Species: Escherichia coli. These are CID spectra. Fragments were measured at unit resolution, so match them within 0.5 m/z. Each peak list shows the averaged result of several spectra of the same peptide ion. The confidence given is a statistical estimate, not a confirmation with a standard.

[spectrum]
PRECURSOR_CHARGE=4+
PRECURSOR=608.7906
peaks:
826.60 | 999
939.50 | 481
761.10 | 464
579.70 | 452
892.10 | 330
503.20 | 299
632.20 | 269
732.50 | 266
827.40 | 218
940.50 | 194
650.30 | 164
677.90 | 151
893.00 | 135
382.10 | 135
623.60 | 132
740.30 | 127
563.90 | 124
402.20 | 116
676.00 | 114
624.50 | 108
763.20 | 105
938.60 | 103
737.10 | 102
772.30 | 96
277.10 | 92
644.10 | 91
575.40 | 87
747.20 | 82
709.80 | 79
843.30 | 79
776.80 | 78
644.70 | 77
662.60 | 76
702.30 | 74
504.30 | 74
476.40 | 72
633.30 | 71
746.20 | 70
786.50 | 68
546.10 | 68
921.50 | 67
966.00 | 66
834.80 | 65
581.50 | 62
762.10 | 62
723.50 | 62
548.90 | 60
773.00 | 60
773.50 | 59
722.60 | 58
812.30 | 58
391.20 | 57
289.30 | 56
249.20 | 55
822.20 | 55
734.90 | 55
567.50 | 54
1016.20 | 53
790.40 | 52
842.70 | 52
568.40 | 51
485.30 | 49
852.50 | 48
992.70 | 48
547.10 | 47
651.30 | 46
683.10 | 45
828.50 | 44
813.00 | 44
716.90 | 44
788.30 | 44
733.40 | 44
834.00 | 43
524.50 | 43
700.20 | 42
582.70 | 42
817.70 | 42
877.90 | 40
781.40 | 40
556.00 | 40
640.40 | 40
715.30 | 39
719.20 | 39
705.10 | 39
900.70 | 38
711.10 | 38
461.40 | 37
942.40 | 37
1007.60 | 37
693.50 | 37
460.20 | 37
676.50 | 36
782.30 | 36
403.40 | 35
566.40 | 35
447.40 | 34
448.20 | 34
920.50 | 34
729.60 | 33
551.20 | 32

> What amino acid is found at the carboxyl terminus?
R, arginine.

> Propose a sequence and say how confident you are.
VPAYDPEAVAEHAIGMMM[+15.9949]TLNR (99%)

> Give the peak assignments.
402.20 = y3, 403.40 = y3 13C, 503.20 = y4, 504.30 = y4 13C, 632.20 = y5-18, 650.30 = y5, 651.30 = y5 13C, 676.00 = b13(2+), 732.50 = b14(2+), 761.10 = b15(2+), 772.30 = b7, 781.40 = y6, 826.60 = b16(2+), 843.30 = b8, 892.10 = b17(2+), 942.40 = b9

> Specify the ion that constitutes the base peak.
m/z 826.60 corresponds to b16(2+), i.e. the first 16 residues (VPAYDPEAVAEHAIGM), charge 2+.

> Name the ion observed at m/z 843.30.
At m/z 843.30: b8, corresponding to the first 8 residues (VPAYDPEA), charge 1+.

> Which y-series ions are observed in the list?
y3, y4, y5 and y6.

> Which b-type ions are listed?
b7, b8, b9, b13, b14, b15, b16 and b17.